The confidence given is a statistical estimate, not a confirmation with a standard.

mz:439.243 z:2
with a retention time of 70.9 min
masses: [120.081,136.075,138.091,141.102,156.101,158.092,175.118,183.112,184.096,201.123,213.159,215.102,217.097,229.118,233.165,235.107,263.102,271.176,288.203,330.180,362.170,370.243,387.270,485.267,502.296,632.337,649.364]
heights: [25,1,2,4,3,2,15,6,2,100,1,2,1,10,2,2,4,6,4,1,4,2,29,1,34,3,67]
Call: DLFDVLR (high)
Formula: C40H64N10O12
Share of listed intensity explained: 93%
Bonds covered: 5 of 6
Protein match: Uncharacterized protein LOC116288527 (LOC116288527, A0A6P8H7B5)
Protein positions: 278-284
Order not fixed by the main ion series: D1-L2
What each peak is:
- 175.118: y1
- 288.203: y2
- 387.270: y3
- 502.296: y4
- 649.364: y5
- 229.118: b2
- 158.092: y1-NH3
- 271.176: y2-NH3
- 370.243: y3-NH3
- 485.267: y4-NH3
- 632.337: y5-NH3
- 201.123: a2
- 213.159: int. VL
- 215.102: int. DV
- 235.107: int. FD-CO
- 263.102: int. FD
- 362.170: int. FDV
- 120.081: imm. F

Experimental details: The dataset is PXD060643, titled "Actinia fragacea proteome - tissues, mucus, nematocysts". Source species: Actinia fragacea. Conditions of this sample: material: nematocysts; extract: SDT buffer protein extract, trypsin digest. The digesting enzyme was trypsin. The instrument in this experiment was Q Exactive HF.